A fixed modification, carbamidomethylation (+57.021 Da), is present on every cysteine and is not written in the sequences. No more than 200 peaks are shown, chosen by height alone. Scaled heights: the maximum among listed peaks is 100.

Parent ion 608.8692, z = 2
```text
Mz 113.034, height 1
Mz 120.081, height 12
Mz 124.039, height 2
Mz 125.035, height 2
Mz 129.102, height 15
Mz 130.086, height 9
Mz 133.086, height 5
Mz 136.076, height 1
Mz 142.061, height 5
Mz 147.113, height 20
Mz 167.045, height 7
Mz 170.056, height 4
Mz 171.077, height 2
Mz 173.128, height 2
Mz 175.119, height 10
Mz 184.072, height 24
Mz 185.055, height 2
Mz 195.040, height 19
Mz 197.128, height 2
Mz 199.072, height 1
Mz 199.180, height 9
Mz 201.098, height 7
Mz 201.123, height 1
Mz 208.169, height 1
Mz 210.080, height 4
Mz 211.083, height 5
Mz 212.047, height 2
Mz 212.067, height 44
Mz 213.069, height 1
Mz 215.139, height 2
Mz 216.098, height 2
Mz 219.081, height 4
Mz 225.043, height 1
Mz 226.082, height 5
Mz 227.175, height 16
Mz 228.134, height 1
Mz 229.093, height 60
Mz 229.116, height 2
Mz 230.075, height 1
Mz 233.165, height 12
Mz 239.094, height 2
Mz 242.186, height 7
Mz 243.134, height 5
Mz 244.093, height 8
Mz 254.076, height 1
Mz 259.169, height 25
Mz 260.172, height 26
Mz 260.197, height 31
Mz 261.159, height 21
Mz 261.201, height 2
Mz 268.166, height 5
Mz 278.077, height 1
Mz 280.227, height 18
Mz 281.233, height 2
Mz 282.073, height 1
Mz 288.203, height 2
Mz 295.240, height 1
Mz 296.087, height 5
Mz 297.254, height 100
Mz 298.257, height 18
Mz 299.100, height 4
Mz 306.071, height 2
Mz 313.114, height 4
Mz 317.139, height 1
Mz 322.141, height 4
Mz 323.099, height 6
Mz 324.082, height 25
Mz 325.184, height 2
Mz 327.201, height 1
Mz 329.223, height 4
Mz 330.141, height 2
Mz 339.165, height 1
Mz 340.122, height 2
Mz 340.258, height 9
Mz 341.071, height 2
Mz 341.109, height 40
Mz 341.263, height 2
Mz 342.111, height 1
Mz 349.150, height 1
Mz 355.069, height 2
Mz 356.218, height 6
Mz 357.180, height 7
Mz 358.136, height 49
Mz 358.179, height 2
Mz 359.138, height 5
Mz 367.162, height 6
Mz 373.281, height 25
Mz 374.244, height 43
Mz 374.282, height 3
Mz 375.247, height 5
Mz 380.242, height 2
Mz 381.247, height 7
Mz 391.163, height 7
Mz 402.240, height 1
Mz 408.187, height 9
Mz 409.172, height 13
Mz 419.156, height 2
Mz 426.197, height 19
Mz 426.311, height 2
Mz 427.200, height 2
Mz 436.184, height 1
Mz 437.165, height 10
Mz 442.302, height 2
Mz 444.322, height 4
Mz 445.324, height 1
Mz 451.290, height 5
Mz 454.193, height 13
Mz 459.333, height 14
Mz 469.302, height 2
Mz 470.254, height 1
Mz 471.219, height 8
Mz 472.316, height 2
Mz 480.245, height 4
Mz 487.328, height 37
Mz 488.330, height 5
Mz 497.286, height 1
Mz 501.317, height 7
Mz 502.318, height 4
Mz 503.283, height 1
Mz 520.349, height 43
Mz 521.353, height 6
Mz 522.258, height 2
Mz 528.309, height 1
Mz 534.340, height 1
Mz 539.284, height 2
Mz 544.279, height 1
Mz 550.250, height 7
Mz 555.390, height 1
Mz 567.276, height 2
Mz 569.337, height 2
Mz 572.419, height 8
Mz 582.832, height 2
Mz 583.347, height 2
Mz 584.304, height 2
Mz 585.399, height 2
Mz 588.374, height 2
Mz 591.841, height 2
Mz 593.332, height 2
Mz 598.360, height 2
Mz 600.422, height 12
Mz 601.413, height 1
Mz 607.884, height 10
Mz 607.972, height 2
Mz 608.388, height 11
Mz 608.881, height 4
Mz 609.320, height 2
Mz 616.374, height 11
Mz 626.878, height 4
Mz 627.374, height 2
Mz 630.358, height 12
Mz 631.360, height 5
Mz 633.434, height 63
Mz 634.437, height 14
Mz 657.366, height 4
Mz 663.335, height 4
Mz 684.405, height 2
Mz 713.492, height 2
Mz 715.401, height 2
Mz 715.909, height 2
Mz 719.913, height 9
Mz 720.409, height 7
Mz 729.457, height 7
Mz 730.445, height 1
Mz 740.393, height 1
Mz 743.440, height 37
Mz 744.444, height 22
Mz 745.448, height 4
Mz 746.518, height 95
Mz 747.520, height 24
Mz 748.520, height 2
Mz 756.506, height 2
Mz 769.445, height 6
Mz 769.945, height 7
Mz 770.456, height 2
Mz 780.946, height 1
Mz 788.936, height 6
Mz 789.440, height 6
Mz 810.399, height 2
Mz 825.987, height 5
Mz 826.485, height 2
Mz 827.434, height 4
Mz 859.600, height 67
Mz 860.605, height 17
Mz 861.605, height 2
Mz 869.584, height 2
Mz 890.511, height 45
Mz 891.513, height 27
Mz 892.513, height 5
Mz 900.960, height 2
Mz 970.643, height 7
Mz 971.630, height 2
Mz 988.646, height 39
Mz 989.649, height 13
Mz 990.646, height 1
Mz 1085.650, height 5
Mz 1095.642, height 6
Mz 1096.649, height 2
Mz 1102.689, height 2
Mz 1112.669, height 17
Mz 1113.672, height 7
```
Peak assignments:
immonium F: 120.081
y1-H2O+: 129.102
y1-NH3+: 130.086
y1+: 147.113
int LL-CO: 199.180
a2+: 201.098
b2-H2O+: 211.083
b2-NH3+: 212.067
b2-NH3+ M+1: 213.069
int EL-CO: 215.139
int NE-CO: 216.098
int NE-H2O: 226.082
int LL: 227.175
b2+: 229.093
int LF-CO: 233.165
y2-H2O+: 242.186
int EL: 243.134
int NE: 244.093
y2+: 260.197
int LF: 261.159
y2+ M+1: 261.201
a3+: 330.141
int NEL-H2O: 339.165
b3-H2O+: 340.122
int LLL: 340.258
b3-NH3+: 341.109
int LLL M+1: 341.263
b3-NH3+ M+1: 342.111
int ELL: 356.218
int NEL: 357.180
b3+: 358.136
int NEL M+1: 358.179
b3+ M+1: 359.138
y3+: 373.281
int LLF: 374.244
y3+ M+1: 374.282
int LLF M+1: 375.247
b4-NH3+: 454.193
int ELLL: 469.302
b4+: 471.219
int LLLF: 487.328
int LLLF M+1: 488.330
y4+: 520.349
y4+ M+1: 521.353
b5-NH3+: 567.276
b5+: 584.304
y5+: 633.434
y5+ M+1: 634.437
y6+: 746.518
y6+ M+1: 747.520
y6+ M+2: 748.520
b7-NH3+: 827.434
y7+: 859.600
y7+ M+1: 860.605
y7+ M+2: 861.605
y8-H2O+: 970.643
y8+: 988.646
y8+ M+1: 989.649
y8+ M+2: 990.646
y9+: 1102.689
Top candidate: NNELLLFILK
Probability correct: 99%
Modified residues: none
Calculated monoisotopic mass: 1215.7227 Da
Matched intensity: 52%
Backbone bonds with an ion: 9 of 9
Source protein: DNA replication licensing factor MCM2 (MCM2, P49736)
Protein positions: 828-837
Protein's organism: Homo sapiens
Neutral mass: 1215.724 Da

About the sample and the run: The biological source of the sample is Homo sapiens. Peptides were fragmented with HCD.